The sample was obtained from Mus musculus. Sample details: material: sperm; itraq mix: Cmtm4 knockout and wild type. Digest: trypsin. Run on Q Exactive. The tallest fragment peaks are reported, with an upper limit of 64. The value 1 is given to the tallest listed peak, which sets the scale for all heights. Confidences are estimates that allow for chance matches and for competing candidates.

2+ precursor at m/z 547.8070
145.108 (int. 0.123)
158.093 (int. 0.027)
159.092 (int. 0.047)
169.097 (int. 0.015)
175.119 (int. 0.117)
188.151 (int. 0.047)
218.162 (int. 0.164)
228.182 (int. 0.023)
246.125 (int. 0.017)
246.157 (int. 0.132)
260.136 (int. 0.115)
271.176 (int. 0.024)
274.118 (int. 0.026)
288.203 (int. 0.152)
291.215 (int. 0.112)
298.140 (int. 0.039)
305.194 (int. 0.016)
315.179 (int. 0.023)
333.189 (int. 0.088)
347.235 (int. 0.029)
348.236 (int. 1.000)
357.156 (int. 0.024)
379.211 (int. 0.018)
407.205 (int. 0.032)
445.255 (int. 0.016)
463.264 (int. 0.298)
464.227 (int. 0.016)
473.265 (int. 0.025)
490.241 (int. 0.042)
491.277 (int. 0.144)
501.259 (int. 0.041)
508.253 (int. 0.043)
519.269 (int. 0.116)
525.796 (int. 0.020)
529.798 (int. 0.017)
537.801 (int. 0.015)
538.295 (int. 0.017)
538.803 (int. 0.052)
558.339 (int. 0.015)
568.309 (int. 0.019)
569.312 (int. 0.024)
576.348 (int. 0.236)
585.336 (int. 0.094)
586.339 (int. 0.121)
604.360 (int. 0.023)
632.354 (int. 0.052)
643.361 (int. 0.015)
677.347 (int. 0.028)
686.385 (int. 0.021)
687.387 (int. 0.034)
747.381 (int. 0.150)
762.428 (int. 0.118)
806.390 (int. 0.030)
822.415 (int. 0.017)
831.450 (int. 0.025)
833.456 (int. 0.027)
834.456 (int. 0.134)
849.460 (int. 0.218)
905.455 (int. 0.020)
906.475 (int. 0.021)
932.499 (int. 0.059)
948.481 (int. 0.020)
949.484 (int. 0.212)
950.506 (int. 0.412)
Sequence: [iTRAQ4plex]-TSWLDGK[iTRAQ4plex] (prob. 99%)
Theoretical neutral mass: 1093.6011 Da
Mass error: -1.5 ppm
From protein: Peptidyl-prolyl cis-trans isomerase B (Ppib, P24369)
Precursor neutral mass: 1093.599 Da
Residues the ladder does not order: none
Ion assignments:
291.215  y1 +K[iTRAQ4plex]
348.236  y2 +G
463.264  y3 +D
576.348  y4 +L
762.428  y5 +W
849.460  y6 +S
246.157  b1 +[iTRAQ4plex]-T
333.189  b2 +S
519.269  b3 +W
632.354  b4 +L
747.381  b5 +D
445.255  y3-H2O
558.339  y4-H2O
831.450  y6-H2O
315.179  b2-H2O
501.259  b3-H2O
218.162  a1
305.194  a2
491.277  a3
604.360  a4
538.803  precursor-H2O^2
246.125  SW-CO internal
274.118  SW internal
159.092  W immonium
145.108  cleaved tag